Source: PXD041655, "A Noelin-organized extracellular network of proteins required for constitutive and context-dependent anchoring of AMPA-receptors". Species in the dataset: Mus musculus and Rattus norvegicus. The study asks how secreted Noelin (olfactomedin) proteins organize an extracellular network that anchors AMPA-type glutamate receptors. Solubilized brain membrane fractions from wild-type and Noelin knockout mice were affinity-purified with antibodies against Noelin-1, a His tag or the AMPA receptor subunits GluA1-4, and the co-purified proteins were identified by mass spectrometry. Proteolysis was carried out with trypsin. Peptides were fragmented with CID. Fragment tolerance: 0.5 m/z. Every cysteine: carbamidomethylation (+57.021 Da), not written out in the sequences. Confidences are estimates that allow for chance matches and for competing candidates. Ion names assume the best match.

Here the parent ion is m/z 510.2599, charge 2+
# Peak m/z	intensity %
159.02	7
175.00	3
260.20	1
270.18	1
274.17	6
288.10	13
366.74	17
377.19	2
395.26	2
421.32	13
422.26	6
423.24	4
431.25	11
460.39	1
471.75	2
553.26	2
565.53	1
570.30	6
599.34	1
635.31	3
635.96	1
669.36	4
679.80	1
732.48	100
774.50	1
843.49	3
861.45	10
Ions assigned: y1 +R (175.00), y2 +V (274.17), y3 +F (421.32), y5 +S[Formyl]V (635.31), y6 +P (732.48), y6++ (366.74), y7 +E (861.45), y7++ (431.25), b2 +SA (159.02), b3 +E (288.10), b6 +PS[Formyl]V (599.34), y7-H2O (843.49)
Interpretation: SAEPS[Formyl]VFVR - fairly confident, 85%
Elemental formula: C45H70N12O15
Monoisotopic mass: 1018.5084 Da
Mass error: -3.1 ppm
Observed mass: 1018.505 Da
Order not shown by the fragments: S1-A2, S5-V6